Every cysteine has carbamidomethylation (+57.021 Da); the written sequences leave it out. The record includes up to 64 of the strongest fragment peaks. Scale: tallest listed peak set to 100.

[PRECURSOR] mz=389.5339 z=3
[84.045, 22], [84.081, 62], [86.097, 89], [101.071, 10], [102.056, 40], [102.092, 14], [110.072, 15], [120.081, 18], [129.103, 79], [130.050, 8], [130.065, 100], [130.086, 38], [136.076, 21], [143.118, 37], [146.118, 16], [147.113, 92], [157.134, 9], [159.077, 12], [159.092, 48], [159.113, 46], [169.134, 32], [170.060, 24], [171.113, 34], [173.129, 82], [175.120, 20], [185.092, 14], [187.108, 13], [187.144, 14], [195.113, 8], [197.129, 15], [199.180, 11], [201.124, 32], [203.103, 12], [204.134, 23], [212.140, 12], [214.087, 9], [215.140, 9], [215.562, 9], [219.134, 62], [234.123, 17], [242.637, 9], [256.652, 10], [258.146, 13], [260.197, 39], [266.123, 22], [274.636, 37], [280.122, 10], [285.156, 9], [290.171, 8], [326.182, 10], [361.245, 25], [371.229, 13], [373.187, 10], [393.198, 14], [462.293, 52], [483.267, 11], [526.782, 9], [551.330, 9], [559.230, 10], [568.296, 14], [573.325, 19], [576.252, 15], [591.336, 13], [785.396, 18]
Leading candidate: KM[Oxidation]NWETTLK
ID confidence: 0.99
Modified residues: oxidation on M2
Elemental formula: C51H83N13O16S
Error: -0.2 ppm
Intensity explained: 41%
Cleavages seen: 5 of 8
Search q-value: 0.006
Species: Ectocarpus siliculosus
Observed mass: 1165.580 Da
Order not fixed by the main ion series: K1-W4
Assignments: [(84.045, "immonium E-H2O"), (84.081, "immonium K-NH3"), (86.097, "immonium L/I"), (102.056, "immonium E"), (129.103, "y1-H2O"), (130.086, "y1-NH3"), (147.113, "y1"), (159.092, "immonium W"), (212.140, "b2-CH4SO"), (260.197, "y2"), (280.122, "b4-NH3^2"), (326.182, "b3-CH4SO"), (361.245, "y3"), (462.293, "y4"), (559.230, "b4-NH3"), (573.325, "y5-H2O"), (591.336, "y5")]

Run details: This one is from Ectocarpus siliculosus. Conditions of this sample: strain: Ec32; material: histones from isolated nuclei; extract: acid-extracted histones, SDS-PAGE gel band, protease digest. The peptides result from digestion with trypsin. Fragment spectra were generated by HCD and measured on Q Exactive HF-X.